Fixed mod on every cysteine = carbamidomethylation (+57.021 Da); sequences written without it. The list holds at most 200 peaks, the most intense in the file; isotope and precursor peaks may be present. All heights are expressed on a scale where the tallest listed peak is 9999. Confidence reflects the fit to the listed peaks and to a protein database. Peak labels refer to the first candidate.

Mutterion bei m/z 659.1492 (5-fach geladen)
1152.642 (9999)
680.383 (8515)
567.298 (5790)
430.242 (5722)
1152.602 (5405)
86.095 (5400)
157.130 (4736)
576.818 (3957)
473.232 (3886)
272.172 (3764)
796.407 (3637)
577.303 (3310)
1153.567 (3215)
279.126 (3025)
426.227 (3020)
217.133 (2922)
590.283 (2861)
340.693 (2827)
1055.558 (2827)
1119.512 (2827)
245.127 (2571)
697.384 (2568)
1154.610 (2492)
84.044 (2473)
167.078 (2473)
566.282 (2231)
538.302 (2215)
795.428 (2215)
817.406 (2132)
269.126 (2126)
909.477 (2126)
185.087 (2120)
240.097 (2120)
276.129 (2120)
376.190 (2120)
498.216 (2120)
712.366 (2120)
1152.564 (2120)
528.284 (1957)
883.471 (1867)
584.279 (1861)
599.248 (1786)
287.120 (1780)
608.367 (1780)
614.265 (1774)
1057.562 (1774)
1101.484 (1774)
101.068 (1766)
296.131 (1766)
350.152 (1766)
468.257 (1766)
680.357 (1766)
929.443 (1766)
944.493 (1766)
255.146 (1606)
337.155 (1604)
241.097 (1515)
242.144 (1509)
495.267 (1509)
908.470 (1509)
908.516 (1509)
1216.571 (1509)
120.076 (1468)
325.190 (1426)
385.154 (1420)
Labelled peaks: y_2 272.17 | y_4 430.24 | y_5 567.30 | y_6 680.38 | y_6^2+ 340.69 | y_9 1055.56 | y_9^2+ 528.28 | y_10 1152.60 | y_10^2+ 576.82 | y_2-NH3 255.15 | b_8-H2O 929.44 | b_10-NH3 1101.48 | imm E-H2O 84.04 | imm L/I 86.10
Candidate peptides: {"AIEQFQTENGVLLPSLQSALPFLDLHGTPR": "uncertain, 60%", "other": "uncertain, 40%"}

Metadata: The biological material was derived from Homo sapiens. Shotgun proteome profiling of a human induced pluripotent stem cell line using a long monolithic silica C18 column without prefractionation. Replicate injections were measured to build a protein database; no experimental comparison is designed. The sample: material: induced pluripotent stem cells; strain: 32R1-P32. Digest: trypsin. Data acquired on TripleTOF 5600.